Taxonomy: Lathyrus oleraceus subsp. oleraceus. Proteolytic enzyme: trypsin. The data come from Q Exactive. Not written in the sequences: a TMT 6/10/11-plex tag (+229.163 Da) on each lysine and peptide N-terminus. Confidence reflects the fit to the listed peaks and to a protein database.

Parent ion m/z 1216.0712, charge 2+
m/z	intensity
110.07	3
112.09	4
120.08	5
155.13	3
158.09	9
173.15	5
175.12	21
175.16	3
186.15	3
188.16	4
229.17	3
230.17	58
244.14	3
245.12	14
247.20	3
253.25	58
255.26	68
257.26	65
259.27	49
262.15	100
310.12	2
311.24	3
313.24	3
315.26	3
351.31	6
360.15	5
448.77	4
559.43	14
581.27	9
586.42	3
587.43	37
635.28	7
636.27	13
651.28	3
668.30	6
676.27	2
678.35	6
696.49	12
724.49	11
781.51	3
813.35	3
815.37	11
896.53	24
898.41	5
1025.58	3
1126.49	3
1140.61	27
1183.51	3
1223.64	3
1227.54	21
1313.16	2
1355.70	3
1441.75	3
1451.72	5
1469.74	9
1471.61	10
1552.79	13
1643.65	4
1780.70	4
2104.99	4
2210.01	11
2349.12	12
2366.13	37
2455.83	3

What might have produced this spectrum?
KHGDEDTNNM[Oxidation]FSGFDSR - very strong, 99%

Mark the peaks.
- 110.07: imm(H)
- 112.09: imm(R-NH3)
- 120.08: imm(F)
- 158.09: y_1-NH3
- 175.12: y_1
- 230.17: whole tag
- 244.14: y_2-H2O
- 245.12: y_2-NH3
- 262.15: y_2
- 310.12: int(HGD)
- 360.15: y_3-NH3
- 559.43: a_1
- 581.27: y_5
- 587.43: b_1
- 651.28: y_6-NH3
- 668.30: y_6
- 678.35: b_8++
- 696.49: a_2
- 724.49: b_2
- 781.51: b_3
- 815.37: y_7
- 896.53: b_4
- 898.41: y_8-CH4SO
- 1025.58: b_5
- 1126.49: y_10-CH4SO
- 1140.61: b_6
- 1223.64: b_7-H2O
- 1227.54: y_11-CH4SO
- 1355.70: b_8
- 1441.75: a_9
- 1451.72: b_9-H2O
- 1469.74: b_9
- 1471.61: y_13-CH4SO
- 1643.65: y_15-CH4SO
- 1780.70: y_16-CH4SO

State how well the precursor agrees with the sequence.
The mass error is +0.1 ppm, as the calculated m/z is 1216.0711.

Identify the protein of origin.
Cupin type-1 domain-containing protein (KIW84_032049, A0A9D4XTC5, Pisum sativum), residues 205 to 221.

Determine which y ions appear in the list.
y1, y2, y5, y6 and y7.